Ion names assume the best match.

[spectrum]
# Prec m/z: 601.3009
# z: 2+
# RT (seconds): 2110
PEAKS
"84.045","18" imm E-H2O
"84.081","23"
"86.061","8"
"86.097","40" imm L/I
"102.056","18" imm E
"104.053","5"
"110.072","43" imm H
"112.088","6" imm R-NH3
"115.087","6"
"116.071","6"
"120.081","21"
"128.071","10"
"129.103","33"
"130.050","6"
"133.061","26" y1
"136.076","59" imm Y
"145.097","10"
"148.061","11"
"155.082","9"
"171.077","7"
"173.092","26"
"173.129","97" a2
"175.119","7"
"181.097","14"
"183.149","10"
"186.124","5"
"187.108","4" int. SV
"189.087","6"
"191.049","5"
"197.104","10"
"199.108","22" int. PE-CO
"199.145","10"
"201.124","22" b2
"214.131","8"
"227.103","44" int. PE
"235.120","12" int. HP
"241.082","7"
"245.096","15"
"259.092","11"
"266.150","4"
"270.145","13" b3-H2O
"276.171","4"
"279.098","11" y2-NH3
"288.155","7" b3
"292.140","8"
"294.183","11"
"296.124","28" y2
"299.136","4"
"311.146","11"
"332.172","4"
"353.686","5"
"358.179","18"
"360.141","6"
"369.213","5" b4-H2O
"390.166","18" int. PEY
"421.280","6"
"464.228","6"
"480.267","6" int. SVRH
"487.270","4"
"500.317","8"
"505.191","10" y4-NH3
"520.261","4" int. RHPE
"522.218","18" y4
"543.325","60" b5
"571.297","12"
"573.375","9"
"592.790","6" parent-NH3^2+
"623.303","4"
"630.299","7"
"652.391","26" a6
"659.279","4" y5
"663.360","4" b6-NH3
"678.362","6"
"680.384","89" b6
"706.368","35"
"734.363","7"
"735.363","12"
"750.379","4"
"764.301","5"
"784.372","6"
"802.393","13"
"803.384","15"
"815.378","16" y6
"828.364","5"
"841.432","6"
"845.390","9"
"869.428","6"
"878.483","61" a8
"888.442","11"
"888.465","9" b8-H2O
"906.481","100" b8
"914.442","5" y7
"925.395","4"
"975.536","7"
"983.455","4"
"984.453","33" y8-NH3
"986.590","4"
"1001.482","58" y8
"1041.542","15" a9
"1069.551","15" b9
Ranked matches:
  SLSVRHPEYN	99%
Chemical formula: C52H80N16O17; Calculated monoisotopic mass: 1200.5887 Da; Precursor mass error: -1.2 ppm; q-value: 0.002; Observed mass: 1200.587 Da; Order not shown by the fragments: S1-L2, P7-E8

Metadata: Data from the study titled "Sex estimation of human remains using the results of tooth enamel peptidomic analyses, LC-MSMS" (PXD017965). Species sampled: Homo sapiens. The study tests whether LC-MS/MS peptidomics of tooth enamel can estimate the sex of human remains by detecting X- and Y-chromosome amelogenin peptides. Teeth from 23 individuals of different archaeological age, preservation state and tooth generation (deciduous and permanent) were acid-etched and analysed. Two teeth were etched three times in succession; the others were etched once. Experimental condition: material: tooth enamel (archaeological remains). Protease digestion: not performed. Analysis was carried out on Q Exactive.